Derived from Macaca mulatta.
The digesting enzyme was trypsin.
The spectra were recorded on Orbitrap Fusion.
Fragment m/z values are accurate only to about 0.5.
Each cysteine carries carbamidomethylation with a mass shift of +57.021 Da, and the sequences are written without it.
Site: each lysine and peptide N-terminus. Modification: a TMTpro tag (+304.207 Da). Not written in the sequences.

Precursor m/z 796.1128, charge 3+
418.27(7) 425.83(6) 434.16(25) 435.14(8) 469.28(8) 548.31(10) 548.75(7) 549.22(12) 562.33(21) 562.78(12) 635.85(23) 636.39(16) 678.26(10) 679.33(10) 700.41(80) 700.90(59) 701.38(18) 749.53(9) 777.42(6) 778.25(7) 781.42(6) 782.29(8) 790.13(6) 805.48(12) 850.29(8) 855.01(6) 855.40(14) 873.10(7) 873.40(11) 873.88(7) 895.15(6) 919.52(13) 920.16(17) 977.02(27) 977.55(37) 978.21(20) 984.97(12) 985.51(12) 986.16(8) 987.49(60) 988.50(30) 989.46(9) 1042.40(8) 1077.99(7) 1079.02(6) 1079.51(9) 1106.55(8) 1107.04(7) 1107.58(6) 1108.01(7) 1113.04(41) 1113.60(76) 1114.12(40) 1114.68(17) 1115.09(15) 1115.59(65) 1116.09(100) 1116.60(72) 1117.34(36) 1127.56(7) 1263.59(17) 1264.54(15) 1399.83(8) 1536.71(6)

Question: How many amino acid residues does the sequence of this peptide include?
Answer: Its length is 14 residues.

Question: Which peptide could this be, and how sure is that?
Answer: LKSWFEPLVEDMQR
Match confidence: 99%

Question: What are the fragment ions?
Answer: b1 418.27; b2^2+ 425.83; y3 434.16; y3 isotope 435.14; b3^2+ 469.28; y4 549.22; b4^2+ 562.33; b5^2+ 635.85; y5 678.26; b6^2+ 700.41; y6 777.42; parent-18^3+ 790.13; b8^2+ 805.48; b9^2+ 855.40; y7-17 873.40; b10^2+ or b3-18 919.52; b11^2+ 977.02; y13^2+ 984.97; y8 987.49; y8 isotope 988.50; y9 1116.60; y10 1263.59; y10 isotope 1264.54; b6 1399.83; y12 1536.71

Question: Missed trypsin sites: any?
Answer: 1, on the C-terminal side of K2.

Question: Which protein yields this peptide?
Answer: Apolipoprotein E (APOE, Q28502), residues 257 to 270 (other genes whose proteins hold it: 1).